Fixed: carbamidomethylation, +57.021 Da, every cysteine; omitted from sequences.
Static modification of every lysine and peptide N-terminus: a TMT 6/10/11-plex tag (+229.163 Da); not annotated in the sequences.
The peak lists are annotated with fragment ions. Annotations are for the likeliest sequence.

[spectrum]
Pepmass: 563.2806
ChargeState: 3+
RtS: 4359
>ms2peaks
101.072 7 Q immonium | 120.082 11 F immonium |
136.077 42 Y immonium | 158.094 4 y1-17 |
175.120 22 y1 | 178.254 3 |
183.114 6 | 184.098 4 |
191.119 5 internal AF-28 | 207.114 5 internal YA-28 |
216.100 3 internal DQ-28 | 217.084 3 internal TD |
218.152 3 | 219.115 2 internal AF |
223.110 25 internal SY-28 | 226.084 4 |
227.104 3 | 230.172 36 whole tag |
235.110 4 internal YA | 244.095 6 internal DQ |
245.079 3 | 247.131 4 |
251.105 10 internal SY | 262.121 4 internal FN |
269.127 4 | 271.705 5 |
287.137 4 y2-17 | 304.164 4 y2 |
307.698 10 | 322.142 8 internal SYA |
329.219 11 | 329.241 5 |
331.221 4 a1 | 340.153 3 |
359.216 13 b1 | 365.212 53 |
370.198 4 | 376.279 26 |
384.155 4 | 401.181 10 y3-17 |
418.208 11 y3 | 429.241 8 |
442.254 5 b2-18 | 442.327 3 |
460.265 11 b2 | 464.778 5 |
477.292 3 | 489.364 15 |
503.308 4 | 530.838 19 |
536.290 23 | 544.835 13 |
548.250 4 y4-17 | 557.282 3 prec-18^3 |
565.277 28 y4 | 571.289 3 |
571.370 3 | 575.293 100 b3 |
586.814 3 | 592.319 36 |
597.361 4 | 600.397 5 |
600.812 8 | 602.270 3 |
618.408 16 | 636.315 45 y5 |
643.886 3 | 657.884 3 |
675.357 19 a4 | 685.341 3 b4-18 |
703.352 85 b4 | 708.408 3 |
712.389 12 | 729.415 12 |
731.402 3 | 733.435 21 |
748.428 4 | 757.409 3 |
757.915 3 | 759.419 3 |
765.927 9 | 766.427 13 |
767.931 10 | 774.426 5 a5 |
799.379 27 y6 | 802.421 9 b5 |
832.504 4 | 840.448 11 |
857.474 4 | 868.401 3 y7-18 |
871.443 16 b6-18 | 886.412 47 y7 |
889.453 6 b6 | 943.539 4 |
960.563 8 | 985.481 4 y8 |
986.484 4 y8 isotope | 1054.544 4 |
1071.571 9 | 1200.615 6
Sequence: ETDQVSYAFNER (secure)
Modifications: only the fixed ones
Monoisotopic mass: 1686.8052 Da
Order not shown by the fragments: none

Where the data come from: The sample originates from Desulfitobacterium hafniense DCB-2. The sample: strain: DCB-2; material: cells; extract: OFF-Gel peptide fraction; fraction: 01. Proteolysis was carried out with trypsin. Spectra were recorded on Orbitrap Fusion Lumos using HCD fragmentation.